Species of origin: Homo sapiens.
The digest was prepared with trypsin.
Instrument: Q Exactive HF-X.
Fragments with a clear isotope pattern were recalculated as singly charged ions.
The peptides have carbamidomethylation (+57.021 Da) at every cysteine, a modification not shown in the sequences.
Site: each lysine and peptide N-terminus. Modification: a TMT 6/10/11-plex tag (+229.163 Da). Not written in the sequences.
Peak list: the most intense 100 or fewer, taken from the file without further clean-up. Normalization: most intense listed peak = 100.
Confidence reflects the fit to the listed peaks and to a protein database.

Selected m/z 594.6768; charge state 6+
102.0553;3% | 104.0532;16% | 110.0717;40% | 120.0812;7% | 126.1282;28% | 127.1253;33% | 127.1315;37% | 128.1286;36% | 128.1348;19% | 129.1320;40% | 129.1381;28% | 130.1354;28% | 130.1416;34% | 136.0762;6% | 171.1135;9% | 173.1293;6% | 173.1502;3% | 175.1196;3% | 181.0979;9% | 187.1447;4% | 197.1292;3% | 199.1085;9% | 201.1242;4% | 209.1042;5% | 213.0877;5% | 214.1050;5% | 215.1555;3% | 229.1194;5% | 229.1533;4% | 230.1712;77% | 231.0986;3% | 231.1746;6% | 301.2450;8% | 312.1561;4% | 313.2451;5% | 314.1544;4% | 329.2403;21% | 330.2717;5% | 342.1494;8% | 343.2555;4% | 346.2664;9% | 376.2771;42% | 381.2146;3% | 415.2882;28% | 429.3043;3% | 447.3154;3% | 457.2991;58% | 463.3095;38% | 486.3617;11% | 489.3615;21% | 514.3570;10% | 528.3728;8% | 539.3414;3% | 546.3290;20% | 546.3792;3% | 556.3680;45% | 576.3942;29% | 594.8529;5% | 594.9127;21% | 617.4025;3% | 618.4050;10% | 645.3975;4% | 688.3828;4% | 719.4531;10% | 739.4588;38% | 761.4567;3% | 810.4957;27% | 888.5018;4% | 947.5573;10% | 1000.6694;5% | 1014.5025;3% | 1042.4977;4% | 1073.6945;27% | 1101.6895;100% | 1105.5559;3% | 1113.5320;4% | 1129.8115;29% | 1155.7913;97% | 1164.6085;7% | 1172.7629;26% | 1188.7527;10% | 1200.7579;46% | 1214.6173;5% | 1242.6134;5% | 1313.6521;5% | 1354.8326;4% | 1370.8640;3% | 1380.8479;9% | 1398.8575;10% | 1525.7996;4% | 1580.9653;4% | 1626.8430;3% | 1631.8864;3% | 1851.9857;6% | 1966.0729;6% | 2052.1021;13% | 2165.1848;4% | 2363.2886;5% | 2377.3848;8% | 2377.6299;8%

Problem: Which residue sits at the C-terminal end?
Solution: Lysine [K].

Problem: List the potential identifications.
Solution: VQVMGKVPTISINKTDGCHAYLSK
Assignment confidence: high, 99%

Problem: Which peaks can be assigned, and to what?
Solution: M immonium at 104.05 | H immonium at 110.07 | reporter at 126.13 | reporter at 127.13 | reporter at 127.13 | reporter at 128.13 | reporter at 128.13 | reporter at 129.13 | reporter at 129.14 | reporter at 130.14 | reporter at 130.14 | Y immonium at 136.08 | internal-PT-CO at 171.11 | internal-IS-CO at 173.13 | internal-PT-H2O at 181.10 | internal-VP at 197.13 | internal-PT at 199.11 | internal-IS at 201.12 | internal-HA at 209.10 | whole tag at 230.17 | whole tag M+1 at 231.17 | a1 at 301.25 | b1 at 329.24 | y1 at 376.28 | internal-GK at 415.29 | a2 at 429.30 | b2 at 457.30 | y2 at 463.31 | internal-GKV at 514.36 | a3 at 528.37 | b3-NH3 at 539.34 | internal-MGK at 546.33 | b3 at 556.37 | y3 at 576.39 | internal-VMGK at 645.40 | internal-NKTD at 688.38 | y4 at 739.46 | y5 at 810.50 | y6 at 947.56 | a6 at 1073.69 | b6 at 1101.69 | y8 at 1164.61 | a7 at 1172.76 | b7 at 1200.76 | a9 at 1370.86 | b9-H2O at 1380.85 | b9 at 1398.86 | b11-H2O at 1580.97 | y12 at 1851.99 | y14 at 2052.10 | y15 at 2165.18 | y17 at 2363.29

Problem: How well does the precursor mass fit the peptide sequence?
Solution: That is an error of -0.4 ppm, since the calculated m/z is 594.6771.

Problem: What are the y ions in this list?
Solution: y1, y2, y3, y4, y5, y6, y8, y12, y14, y15 and y17.

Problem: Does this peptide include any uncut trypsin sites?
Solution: The missed-cleavage count is 2, with no cut after K6 and K14.